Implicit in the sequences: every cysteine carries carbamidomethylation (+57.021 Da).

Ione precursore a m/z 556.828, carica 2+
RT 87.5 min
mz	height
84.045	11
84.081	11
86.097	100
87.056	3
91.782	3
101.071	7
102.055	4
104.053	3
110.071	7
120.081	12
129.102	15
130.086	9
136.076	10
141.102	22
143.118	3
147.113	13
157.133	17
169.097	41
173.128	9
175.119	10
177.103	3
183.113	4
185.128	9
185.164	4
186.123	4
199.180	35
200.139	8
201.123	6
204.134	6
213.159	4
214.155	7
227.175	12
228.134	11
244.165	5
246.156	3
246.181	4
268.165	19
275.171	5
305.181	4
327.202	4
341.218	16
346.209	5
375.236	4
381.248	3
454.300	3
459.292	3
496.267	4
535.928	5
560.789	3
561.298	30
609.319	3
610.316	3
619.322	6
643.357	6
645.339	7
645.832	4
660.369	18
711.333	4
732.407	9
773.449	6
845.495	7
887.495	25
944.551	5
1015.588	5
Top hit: PAVLLCLAAGK
Match probability: 99%
Alternative assignments: none
PTMs: only the fixed ones; Chemical formula: C50H89N13O13S; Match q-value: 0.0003; Source protein: Trans-1,2-dihydrobenzene-1,2-diol dehydrogenase (Dhdh, Q9DBB8); Location: 81-91; Species: Mus musculus; Order taken from the database: none
Fragment matches: 84.08 (K-NH3 immonium), 86.10 (L/I immonium), 129.10 (y1-H2O), 130.09 (y1-NH3), 141.10 (a2), 147.11 (y1), 169.10 (b2), 186.12 (y2-H2O), 204.13 (y2), 268.17 (b3), 275.17 (y3), 346.21 (y4), 381.25 (b4), 459.29 (y5), 619.32 (y6), 732.41 (y7), 845.50 (y8), 944.55 (y9), 1015.59 (y10)

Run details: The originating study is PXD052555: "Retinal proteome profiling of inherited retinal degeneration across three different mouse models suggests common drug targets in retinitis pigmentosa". The biological source of the sample is Mus musculus. Frozen retinas ground in liquid nitrogen, lysed in SDC buffer, reduced with TCEP, alkylated with chloroacetamide, digested with Lys-C and trypsin, desalted on C18; label-free DDA LC-MS/MS on Q Exactive, MaxQuant/MaxLFQ quantification. Recorded for this sample: material: retina; genotype: wild type; health: healthy; time: postnatal day 38; setting: dark rearing to postnatal day 28, then cyclic light rearing for 9 days; sex: female. The protein sample was treated with trypsin for digestion. Spectra were recorded on Q Exactive using HCD fragmentation.